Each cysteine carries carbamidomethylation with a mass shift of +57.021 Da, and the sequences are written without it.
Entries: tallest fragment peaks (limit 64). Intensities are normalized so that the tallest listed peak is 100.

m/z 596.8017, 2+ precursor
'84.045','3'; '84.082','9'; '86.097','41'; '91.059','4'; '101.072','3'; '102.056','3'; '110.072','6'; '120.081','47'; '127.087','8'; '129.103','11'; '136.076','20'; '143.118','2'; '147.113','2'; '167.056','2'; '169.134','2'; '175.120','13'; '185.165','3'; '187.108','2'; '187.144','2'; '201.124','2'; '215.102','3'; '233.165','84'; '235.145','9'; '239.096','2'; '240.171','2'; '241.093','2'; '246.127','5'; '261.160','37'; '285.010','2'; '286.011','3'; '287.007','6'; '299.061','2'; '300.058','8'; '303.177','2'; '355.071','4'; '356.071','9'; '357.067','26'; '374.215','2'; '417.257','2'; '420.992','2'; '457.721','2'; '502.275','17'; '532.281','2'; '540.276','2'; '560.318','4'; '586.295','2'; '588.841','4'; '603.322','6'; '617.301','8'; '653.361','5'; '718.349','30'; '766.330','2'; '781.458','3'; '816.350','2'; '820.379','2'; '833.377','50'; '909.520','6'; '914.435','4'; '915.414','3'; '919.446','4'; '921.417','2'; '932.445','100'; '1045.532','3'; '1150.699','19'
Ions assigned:
y(1) +R: 175.120
y(2) +Q: 303.177
y(3) +A: 374.215
y(4) +Q: 502.275
y(5) +D: 617.301
y(6) +T: 718.349
y(7) +D: 833.377
y(8) +V: 932.445
y(9) +I: 1045.532
b(2) +FI: 261.160
y(7)-17: 816.350
y(8)-18: 914.435
y(8)-17: 915.414
y(8)-18^2: 457.721
a(2): 233.165
internal VD-28: 187.108
internal VD: 215.102
imm. Q-17: 84.045
imm. L/I: 86.097
imm. Q: 101.072
imm. F: 120.081
Suggested sequence: FIVDTDQAQR
Posterior probability: 99%
Modifications: none
Mass error: +0.4 ppm
Precursor neutral mass: 1191.589 Da
Residues the ladder does not order: none

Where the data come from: The analysed material came from Enterobacter cloacae. Proteins were cut into peptides with trypsin. Source instrument: Q Exactive Plus. The software merged each recognised isotope cluster into one peak at charge 1.